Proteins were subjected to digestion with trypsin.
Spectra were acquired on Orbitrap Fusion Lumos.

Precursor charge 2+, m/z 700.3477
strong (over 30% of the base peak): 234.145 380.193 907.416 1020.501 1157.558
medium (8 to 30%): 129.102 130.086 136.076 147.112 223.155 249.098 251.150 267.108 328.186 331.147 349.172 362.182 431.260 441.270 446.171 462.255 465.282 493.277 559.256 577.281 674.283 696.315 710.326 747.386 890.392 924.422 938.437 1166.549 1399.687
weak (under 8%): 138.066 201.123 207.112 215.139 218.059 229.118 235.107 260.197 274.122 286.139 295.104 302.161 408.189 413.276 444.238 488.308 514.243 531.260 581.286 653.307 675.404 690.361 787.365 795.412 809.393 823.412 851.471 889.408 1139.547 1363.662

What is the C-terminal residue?
Lysine, written K.

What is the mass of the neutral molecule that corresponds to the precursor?
It comes to 1398.681 Da, via (m/z − 1.00728) × 2.

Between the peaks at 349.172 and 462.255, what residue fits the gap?
The gap is 113.083, which matches leucine or isoleucine (L/I), residue mass 113.084.

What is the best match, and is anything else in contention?
LEHIC[Carbamidomethyl]GLDIDSK
How sure: 0.99
Not ruled out: none in contention

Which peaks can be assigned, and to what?
y1-H2O	129.10
y1-NH3	130.09
y1	147.11
internal LD-CO	201.12
a2	215.14
internal C[Carbamidomethyl]G	218.06
internal HI-CO	223.16
internal LD	229.12
y2	234.15
internal EH-H2O	249.10
internal HI	251.15
internal EH	267.11
internal IC[Carbamidomethyl]	274.12
internal GLD	286.14
y3	349.17
b3-H2O	362.18
b3	380.19
internal C[Carbamidomethyl]GLD	446.17
y4	462.26
a4	465.28
b4	493.28
y5	577.28
b5	653.31
y6	690.36
b6	710.33
y7	747.39
a7	795.41
b7	823.41
y8-H2O	889.41
y8-NH3	890.39
y8	907.42
b8	938.44
y9	1020.50
y10-H2O	1139.55
y10	1157.56
b10	1166.55
precursor	1399.69

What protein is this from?
Pyruvate kinase (g.25095, A0A1B6G1K6, Cuerna arida), residues 77 to 88.

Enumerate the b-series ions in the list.
b3, b4, b5, b6, b7, b8 and b10.

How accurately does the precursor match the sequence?
Calculated m/z 700.3479 implies an error of -0.3 ppm.

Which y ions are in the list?
y1, y2, y3, y4, y5, y6, y7, y8, y9 and y10.